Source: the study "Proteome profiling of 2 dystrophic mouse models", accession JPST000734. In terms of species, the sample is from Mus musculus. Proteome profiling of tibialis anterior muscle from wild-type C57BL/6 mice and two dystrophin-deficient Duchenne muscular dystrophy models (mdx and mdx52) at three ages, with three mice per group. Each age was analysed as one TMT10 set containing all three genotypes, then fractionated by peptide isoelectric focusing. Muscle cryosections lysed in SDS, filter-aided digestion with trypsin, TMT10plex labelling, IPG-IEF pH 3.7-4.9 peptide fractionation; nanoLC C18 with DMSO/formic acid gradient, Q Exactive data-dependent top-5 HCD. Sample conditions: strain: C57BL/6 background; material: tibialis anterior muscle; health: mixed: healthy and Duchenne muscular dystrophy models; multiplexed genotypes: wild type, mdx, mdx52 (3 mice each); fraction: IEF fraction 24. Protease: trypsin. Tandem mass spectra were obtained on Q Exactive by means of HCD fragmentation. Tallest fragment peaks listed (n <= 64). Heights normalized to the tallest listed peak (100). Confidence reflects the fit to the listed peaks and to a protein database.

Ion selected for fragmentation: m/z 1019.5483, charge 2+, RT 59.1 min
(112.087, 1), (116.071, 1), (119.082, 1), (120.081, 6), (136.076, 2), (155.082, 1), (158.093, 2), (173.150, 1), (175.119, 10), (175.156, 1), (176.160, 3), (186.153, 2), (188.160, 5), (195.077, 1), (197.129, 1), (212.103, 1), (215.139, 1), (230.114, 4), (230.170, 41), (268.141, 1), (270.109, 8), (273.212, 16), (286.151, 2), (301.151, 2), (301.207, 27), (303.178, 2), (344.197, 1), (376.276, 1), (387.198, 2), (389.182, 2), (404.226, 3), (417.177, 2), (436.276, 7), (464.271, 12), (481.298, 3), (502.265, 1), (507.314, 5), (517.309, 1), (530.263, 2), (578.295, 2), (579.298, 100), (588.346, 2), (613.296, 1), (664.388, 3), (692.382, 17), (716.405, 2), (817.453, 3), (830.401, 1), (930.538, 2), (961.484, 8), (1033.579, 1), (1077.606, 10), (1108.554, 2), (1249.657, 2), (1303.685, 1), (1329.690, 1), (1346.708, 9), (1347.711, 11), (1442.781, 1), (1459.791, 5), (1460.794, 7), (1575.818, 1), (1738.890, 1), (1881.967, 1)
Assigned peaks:
ion	m/z
imm(R-NH3)	112.087
imm(F)	120.081
imm(Y)	136.076
internal PG	155.082
y1-NH3	158.093
y1	175.119
internal LT-H2O	197.129
internal TQ-H2O	212.103
internal LT	215.139
internal TQ	230.114
whole tag	230.170
internal PGD	270.109
a1	273.212
y2-NH3	286.151
internal TQA	301.151
b1	301.207
y2	303.178
y3-NH3	387.198
y3	404.226
internal PGDF	417.177
a2	436.276
b2	464.271
y4	517.309
internal PGDFL	530.263
b3	579.298
y5	588.346
a4	664.388
b4	692.382
y6	716.405
y7	817.453
y8	930.538
b7	961.484
y9	1077.606
b8	1108.554
y11	1249.657
y12-NH3	1329.690
y12	1346.708
y12 13C	1347.711
y13	1459.791
y13 13C	1460.794
Candidate: [TMT6plex]-AYDLPGDFLTQALTQR
Conf.: secure
Modifications: a TMT 6/10/11-plex tag on the N-terminus | Mass error: +4.2 ppm | Bond coverage: 14 of 15 | Organism: Mus musculus | Precursor neutral mass: 2037.082 Da | Order not shown by the fragments: G6-D7